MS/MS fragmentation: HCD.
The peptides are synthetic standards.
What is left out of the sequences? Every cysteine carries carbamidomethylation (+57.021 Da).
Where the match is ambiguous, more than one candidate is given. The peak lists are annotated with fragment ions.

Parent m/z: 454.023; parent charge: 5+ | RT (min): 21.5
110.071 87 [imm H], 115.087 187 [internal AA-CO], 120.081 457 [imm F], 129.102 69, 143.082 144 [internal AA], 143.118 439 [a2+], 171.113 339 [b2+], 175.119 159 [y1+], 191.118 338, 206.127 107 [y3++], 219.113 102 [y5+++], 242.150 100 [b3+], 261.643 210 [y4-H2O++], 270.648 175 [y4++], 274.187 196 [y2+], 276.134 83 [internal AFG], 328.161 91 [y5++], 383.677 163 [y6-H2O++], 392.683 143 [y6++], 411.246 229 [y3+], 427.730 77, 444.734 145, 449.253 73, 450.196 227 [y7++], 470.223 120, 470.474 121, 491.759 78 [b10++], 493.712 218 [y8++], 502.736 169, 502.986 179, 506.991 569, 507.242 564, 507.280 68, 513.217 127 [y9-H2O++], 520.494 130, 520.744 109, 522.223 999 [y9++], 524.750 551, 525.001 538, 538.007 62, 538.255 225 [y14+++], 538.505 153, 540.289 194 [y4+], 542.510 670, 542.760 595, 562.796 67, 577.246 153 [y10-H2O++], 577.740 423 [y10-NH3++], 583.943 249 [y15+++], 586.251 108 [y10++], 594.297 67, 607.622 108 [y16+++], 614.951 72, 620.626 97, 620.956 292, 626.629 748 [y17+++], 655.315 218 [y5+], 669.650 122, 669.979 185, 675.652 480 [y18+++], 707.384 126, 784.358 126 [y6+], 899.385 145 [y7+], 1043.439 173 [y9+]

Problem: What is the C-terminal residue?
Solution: Arginine, written R.

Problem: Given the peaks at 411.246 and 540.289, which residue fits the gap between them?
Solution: Observed 129.043, residue mass 129.043, matched to glutamate (E).

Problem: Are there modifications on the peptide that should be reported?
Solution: No.

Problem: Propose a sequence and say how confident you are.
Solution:
- VAAFGAHKAELQGSDEDEHVR	confident